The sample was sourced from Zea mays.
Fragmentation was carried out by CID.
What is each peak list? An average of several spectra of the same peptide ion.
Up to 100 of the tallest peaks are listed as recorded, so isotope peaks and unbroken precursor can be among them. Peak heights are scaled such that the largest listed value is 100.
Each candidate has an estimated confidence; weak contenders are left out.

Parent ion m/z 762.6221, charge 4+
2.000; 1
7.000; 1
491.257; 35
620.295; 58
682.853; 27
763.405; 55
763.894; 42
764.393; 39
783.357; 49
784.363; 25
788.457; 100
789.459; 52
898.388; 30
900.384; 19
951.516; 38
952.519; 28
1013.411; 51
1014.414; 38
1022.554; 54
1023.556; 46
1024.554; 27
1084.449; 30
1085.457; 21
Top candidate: VPIPPGQVYAINDALSAEGAADDYEAC[+57.0215]LK [0.90]
PTMs: carbamidomethylation on C27
Chemical formula: C134H207N33O46S
Theoretical neutral mass: 3046.4594 Da
Matched intensity: 79%
Peak identities: [(491.257, "y4"), (620.295, "y5"), (783.357, "y6"), (784.363, "y6+i"), (788.457, "b8"), (789.459, "b8+i"), (898.388, "y7"), (951.516, "b9"), (952.519, "b9+i"), (1013.411, "y8"), (1014.414, "y8+i"), (1022.554, "b10"), (1023.556, "b10+i"), (1024.554, "b10+2i"), (1084.449, "y9"), (1085.457, "y9+i")]